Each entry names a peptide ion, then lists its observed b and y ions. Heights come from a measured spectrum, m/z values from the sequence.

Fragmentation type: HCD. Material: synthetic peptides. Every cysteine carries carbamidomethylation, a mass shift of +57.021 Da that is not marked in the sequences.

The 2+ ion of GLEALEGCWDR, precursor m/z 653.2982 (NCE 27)
1135.48 | 18 = y9
1006.44 | 46 = y8
935.40 | 53 = y7
822.32 | 100 = y6
693.28 | 95 = y5
636.26 | 11 = y4
613.32 | 7 = b6
568.25 | 3 = y9++
503.72 | 2 = y8++
484.28 | 13 = b5
476.23 | 9 = y3
468.21 | 5 = y7++
411.66 | 1 = y6++
371.19 | 39 = b4
300.16 | 39 = b3
290.15 | 6 = y2
175.12 | 11 = y1
171.11 | 51 = b2

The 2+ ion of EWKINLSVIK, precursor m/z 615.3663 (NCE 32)
1083.62 | 4 = b9
970.54 | 8 = b8
914.60 | 52 = y8
871.47 | 2 = b7
786.51 | 100 = y7
784.44 | 2 = b6
673.42 | 74 = y6
671.35 | 2 = b5
559.38 | 12 = y5
557.31 | 10 = b4
550.84 | 27 = y9++
457.81 | 52 = y8++
446.30 | 21 = y4
444.22 | 4 = b3
436.24 | 1 = b7++
359.27 | 10 = y3
316.13 | 9 = b2
260.20 | 45 = y2
147.11 | 67 = y1

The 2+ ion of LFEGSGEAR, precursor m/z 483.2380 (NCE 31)
852.38 | 26 = y8
705.32 | 100 = y7
576.27 | 52 = y6
519.25 | 7 = y5
432.22 | 6 = y4
426.70 | 2 = y8++
390.20 | 1 = b3
375.20 | 1 = y3
261.16 | 20 = b2
246.16 | 11 = y2
175.12 | 4 = y1

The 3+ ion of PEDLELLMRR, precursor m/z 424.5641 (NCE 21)
697.34 | 2 = b6
587.82 | 100 = y9++
584.26 | 4 = b5
549.29 | 2 = b9++
523.29 | 75 = y8++
465.78 | 13 = y7++
462.26 | 2 = y3
344.72 | 12 = y5++
342.13 | 3 = b3
227.10 | 11 = b2
175.12 | 3 = y1

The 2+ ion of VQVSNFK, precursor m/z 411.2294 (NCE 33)
722.38 | 25 = y6
594.32 | 100 = y5
495.26 | 84 = y4
408.22 | 28 = y3
327.20 | 1 = b3
294.18 | 54 = y2
248.13 | 2 = y4++
228.13 | 47 = b2
147.11 | 30 = y1

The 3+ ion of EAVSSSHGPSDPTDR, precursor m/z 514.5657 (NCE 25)
844.38 | 6 = y8
787.36 | 3 = y7
706.82 | 3 = y14++
690.31 | 2 = y6
671.31 | 25 = y13++
621.77 | 100 = y12++
603.27 | 2 = y5
578.25 | 27 = y11++
534.74 | 9 = y10++
491.22 | 6 = y9++
488.25 | 22 = y4
391.19 | 1 = y3
302.14 | 1 = y5++
244.63 | 9 = y4++
201.09 | 7 = b2
175.12 | 2 = y1

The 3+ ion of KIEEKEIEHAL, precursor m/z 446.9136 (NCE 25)
711.37 | 27 = y6
628.37 | 13 = b5
605.82 | 100 = y10++
604.32 | 47 = b10++
582.32 | 25 = y5
568.80 | 90 = b9++
549.28 | 39 = y9++
500.27 | 20 = b4
484.76 | 21 = y8++
469.24 | 20 = y4
435.75 | 4 = b7++
420.23 | 7 = y7++
379.21 | 19 = b6++
371.23 | 6 = b3
340.20 | 14 = y3
242.19 | 4 = b2
203.14 | 33 = y2
132.10 | 26 = y1

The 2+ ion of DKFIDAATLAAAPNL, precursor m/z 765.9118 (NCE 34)
1188.63 | 3 = b12
1117.59 | 5 = b11
1046.55 | 6 = b10
975.51 | 5 = b9
862.43 | 6 = b8
761.38 | 7 = b7
690.35 | 5 = b6
619.31 | 6 = b5
523.78 | 2 = b10++
504.28 | 5 = b4
488.26 | 3 = b9++
431.72 | 1 = b8++
414.23 | 11 = y4
391.20 | 5 = b3
343.20 | 100 = y3
246.14 | 25 = y2
244.13 | 5 = b2
132.10 | 1 = y1

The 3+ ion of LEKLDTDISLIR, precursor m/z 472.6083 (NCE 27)
1045.59 | 2 = y9
932.50 | 2 = y8
928.50 | 2 = b8
815.41 | 34 = b7
716.43 | 5 = y6
700.39 | 2 = b6
651.87 | 8 = y11++
601.40 | 16 = y5
599.34 | 4 = b5
587.35 | 10 = y10++
508.27 | 2 = b9++
488.32 | 100 = y4
484.31 | 3 = b4
464.75 | 1 = b8++
408.21 | 15 = b7++
401.29 | 22 = y3
371.23 | 3 = b3
301.21 | 3 = y5++
288.20 | 15 = y2
244.66 | 3 = y4++
243.13 | 5 = b2
175.12 | 6 = y1

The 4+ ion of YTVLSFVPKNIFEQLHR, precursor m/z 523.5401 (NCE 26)
1281.71 | 4 = y10
1056.56 | 4 = y8
942.52 | 2 = y7
864.48 | 43 = y14++
829.43 | 10 = y6
807.94 | 96 = y13++
764.43 | 24 = y12++
711.37 | 2 = b6
690.89 | 22 = y11++
682.36 | 17 = y5
643.36 | 22 = y16+++
641.36 | 100 = y10++
631.86 | 1 = b11++
609.68 | 55 = y15+++
592.83 | 4 = y9++
576.66 | 59 = y14+++
575.32 | 3 = b10++
564.30 | 1 = b5
553.32 | 14 = y4
538.96 | 28 = y13+++
528.78 | 4 = y8++
509.95 | 5 = y12+++
477.27 | 2 = b4
460.93 | 3 = y11+++
427.91 | 13 = y10+++
425.26 | 13 = y3
415.22 | 5 = y6++
364.19 | 3 = b3
341.69 | 3 = y5++
312.18 | 12 = y2
277.16 | 3 = y4++
265.12 | 49 = b2
175.12 | 8 = y1
156.59 | 1 = y2++

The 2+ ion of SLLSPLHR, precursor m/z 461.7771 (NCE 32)
722.43 | 93 = y6
609.35 | 100 = y5
522.31 | 85 = y4
425.26 | 7 = y3
401.24 | 4 = b4
361.72 | 5 = y6++
314.21 | 13 = b3
312.18 | 9 = y2
305.18 | 15 = y5++
261.66 | 36 = y4++
201.12 | 84 = b2
175.12 | 25 = y1

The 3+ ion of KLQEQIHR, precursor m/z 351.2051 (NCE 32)
810.42 | 15 = y6
682.36 | 42 = y5
627.35 | 3 = b5
553.32 | 25 = y4
499.29 | 11 = b4
425.26 | 45 = y3
405.71 | 2 = y6++
370.24 | 7 = b3
312.18 | 100 = y2
242.19 | 6 = b2
213.13 | 3 = y3++
175.12 | 81 = y1
156.59 | 19 = y2++

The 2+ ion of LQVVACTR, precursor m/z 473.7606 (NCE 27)
833.43 | 4 = y7
705.37 | 100 = y6
606.30 | 46 = y5
507.23 | 22 = y4
436.20 | 5 = y3
417.22 | 1 = y7++
341.22 | 12 = b3
303.66 | 2 = y5++
276.17 | 1 = y2
242.15 | 54 = b2
175.12 | 1 = y1

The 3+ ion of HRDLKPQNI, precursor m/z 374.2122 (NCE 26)
650.37 | 45 = b5
599.35 | 3 = y5
522.28 | 25 = b4
495.27 | 71 = b8++
471.26 | 6 = y4
438.25 | 49 = b7++
409.19 | 21 = b3
374.22 | 100 = b6++
325.69 | 19 = b5++
294.17 | 10 = b2
261.64 | 9 = b4++
246.14 | 11 = y2
205.10 | 17 = b3++
147.59 | 2 = b2++
132.10 | 45 = y1